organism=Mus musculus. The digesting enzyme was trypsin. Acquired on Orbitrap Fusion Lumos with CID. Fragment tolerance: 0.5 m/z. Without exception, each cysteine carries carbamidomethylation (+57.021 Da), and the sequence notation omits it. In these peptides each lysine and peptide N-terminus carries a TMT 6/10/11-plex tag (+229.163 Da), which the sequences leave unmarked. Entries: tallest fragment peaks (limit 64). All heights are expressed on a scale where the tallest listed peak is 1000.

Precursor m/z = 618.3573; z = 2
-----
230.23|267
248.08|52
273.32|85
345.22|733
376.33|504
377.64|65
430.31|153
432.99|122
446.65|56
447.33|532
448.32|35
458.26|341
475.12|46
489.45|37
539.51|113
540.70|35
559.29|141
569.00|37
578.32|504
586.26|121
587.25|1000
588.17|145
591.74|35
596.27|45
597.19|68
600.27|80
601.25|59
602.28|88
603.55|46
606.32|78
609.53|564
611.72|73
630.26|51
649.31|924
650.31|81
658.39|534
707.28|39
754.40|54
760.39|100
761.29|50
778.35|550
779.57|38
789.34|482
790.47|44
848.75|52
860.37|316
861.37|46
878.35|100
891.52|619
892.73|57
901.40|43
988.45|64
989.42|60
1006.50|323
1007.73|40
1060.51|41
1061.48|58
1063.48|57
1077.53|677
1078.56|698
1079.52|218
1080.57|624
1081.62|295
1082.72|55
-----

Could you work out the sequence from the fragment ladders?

Precursor record: m/z 618.3573 | charge 2+ | neutral mass 1234.700 Da.

Here is the y series, read from the C-terminus and starting from water plus a proton (19.018):
y1 376.33: +357.31 = K(+229.16)
y2 447.33: +71.00 = A
y3 578.32: +130.99 = M
y4 649.31: +70.99 = A
y5 778.35: +129.04 = E
y6 891.52: +113.17 = L/I
Last y ion to whole peptide (MH+): 344.19 = D with the terminal +229.16

Reading the b ions from the N-terminus, with a proton (1.007) as the start:
b1 345.22: +344.21 = D with the terminal +229.16
b2 458.26: +113.04 = L/I
b3 587.25: +128.99 = E
b4 658.39: +71.14 = A
b5 789.34: +130.95 = M
b6 860.37: +71.03 = A
Going from the last b ion to the whole peptide (MH+ minus water): 357.33 = K(+229.16)

The spectrum is assigned to DLEAMAK, calculated mass 1234.700 Da. The steps do not tell L from I, so the letters chosen there are not shown by the ladders.

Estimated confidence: high
Explained peaks: 345.22 b1, 376.33 y1, 430.31 a2 or y2-NH3, 447.33 y2, 448.32 y2 iso1, 458.26 b2, 559.29 a3, 578.32 y3, 587.25 b3, 588.17 b3 iso1, 609.53 p-H2O^2+, 649.31 y4, 650.31 y4 iso1, 658.39 b4, 760.39 y5-H2O, 778.35 y5, 789.34 b5, 790.47 b5 iso1, 860.37 b6, 861.37 b6 iso1, 891.52 y6